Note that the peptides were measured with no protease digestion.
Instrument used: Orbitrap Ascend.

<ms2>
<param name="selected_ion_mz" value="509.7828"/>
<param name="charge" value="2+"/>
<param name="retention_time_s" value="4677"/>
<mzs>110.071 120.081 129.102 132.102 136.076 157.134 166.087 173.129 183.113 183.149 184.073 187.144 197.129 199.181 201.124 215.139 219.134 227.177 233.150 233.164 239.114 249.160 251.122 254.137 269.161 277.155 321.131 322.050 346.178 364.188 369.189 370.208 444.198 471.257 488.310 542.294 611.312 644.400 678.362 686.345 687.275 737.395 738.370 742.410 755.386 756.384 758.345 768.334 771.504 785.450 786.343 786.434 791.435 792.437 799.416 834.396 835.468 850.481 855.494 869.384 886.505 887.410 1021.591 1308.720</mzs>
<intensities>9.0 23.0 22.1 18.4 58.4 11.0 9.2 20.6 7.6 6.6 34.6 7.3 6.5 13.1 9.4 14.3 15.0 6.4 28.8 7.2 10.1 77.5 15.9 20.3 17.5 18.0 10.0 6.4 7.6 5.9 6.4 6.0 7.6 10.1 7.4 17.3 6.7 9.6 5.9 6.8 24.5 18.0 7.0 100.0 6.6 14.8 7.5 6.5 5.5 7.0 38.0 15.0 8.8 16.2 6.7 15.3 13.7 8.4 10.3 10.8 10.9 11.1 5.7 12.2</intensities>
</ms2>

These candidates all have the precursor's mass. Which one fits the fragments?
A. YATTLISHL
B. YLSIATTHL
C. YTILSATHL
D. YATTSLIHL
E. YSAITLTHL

YLSIATTHL (B). Matched ions (b and y): 3 for A, 9 for B, 4 for C, 3 for D and 4 for E.

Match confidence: confident
Fragment annotation: [(132.102, "y1"), (269.161, "y2"), (370.208, "y3"), (471.257, "y4"), (542.294, "y5"), (742.410, "y7"), (855.494, "y8"), (277.155, "b2"), (364.188, "b3"), (346.178, "b3-H2O"), (249.160, "a2"), (110.071, "imm H"), (136.076, "imm Y")]